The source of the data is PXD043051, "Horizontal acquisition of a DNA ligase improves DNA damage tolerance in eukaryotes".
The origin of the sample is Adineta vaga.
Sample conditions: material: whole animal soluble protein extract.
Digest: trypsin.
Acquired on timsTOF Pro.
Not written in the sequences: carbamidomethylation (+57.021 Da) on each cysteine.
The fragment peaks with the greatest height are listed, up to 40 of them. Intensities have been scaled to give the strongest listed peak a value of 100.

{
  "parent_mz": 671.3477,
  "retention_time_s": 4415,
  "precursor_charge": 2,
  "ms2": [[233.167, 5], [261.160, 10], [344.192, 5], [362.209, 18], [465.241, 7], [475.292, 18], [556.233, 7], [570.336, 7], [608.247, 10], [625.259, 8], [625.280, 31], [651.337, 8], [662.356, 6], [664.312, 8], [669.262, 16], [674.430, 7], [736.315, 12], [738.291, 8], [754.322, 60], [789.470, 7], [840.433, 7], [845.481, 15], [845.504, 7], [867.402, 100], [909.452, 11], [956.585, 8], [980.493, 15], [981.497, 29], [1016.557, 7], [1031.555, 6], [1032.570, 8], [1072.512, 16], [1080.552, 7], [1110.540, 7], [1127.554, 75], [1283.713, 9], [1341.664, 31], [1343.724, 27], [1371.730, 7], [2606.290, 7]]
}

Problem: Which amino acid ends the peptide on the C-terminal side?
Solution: Lysine (K).

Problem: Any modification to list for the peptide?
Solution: No, nothing to report.

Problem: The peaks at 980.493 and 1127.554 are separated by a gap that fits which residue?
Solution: They sit 147.061 apart, and that matches phenylalanine (F) (residue mass 147.068).

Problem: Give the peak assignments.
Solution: 465.241 -> y(4), 625.280 -> y(5) +C, 754.322 -> y(6) +E, 867.402 -> y(7) +I, 980.493 -> y(8) +I, 1127.554 -> y(9) +F, 362.209 -> b(3) +TLF, 475.292 -> b(4) +I, 608.247 -> y(5)-NH3, 736.315 -> y(6)-H2O, 1110.540 -> y(9)-NH3, 344.192 -> b(3)-H2O, 233.167 -> int LF-CO, 261.160 -> int LF

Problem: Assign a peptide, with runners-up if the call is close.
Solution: TLFIIECFNGK
Reliability: 0.99

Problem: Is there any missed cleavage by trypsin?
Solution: Missed sites: 0.

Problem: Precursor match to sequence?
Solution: The calculated value is m/z 671.3472, and the resulting error is +0.7 ppm.